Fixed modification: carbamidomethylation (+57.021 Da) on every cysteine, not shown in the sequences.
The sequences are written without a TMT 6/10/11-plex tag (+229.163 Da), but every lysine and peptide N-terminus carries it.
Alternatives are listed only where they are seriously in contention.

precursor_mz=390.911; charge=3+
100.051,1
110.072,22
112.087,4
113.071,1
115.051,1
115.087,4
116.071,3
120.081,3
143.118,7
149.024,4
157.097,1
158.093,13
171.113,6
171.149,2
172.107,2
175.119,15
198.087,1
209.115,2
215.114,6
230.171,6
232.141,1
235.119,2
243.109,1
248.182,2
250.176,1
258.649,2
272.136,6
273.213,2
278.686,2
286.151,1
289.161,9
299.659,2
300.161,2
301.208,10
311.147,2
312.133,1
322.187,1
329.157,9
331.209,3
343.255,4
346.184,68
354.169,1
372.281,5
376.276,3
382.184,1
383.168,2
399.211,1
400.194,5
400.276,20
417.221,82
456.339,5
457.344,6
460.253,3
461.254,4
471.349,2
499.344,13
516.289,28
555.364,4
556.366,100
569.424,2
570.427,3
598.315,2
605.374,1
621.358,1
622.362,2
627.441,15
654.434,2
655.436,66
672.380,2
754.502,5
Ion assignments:
175.12: y(1)+
232.14: y(2)+
289.16: y(3)+
346.18: y(4)+
417.22: y(5)+
209.12: y(5)++
516.29: y(6)+
258.65: y(6)++
672.38: y(8)+
301.21: b(1)+
400.28: b(2)+
499.34: b(3)+
556.37: b(4)+
655.44: b(5)+
754.50: b(6)+
158.09: y(1)-NH3+
215.11: y(2)-NH3+
272.14: y(3)-NH3+
329.16: y(4)-NH3+
400.19: y(5)-NH3+
273.21: a(1)+
372.28: a(2)+
471.35: a(3)+
627.44: a(5)+
115.05: int. GG
143.12: int. VA-CO
157.10: int. VG
171.11: int. VA
243.11: int. AGGG
112.09: imm(R-NH3)
230.17: whole tag
Putative IDs:
1. AVVGVVAGGGR, very high
Modifications: only the fixed ones | Calculated monoisotopic mass: 1169.7083 Da | Bond coverage: 10 of 10 | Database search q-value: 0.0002 | Order taken from the database: none

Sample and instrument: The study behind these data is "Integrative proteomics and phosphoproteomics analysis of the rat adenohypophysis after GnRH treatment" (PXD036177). Organism(s): Rattus norvegicus. Conditions of this sample: material: adenohypophysis; multiplexed conditions: negative control and GnRH (gonadorelin) treated. Protease: trypsin. Fragmentation by HCD; spectra measured on Q Exactive HF.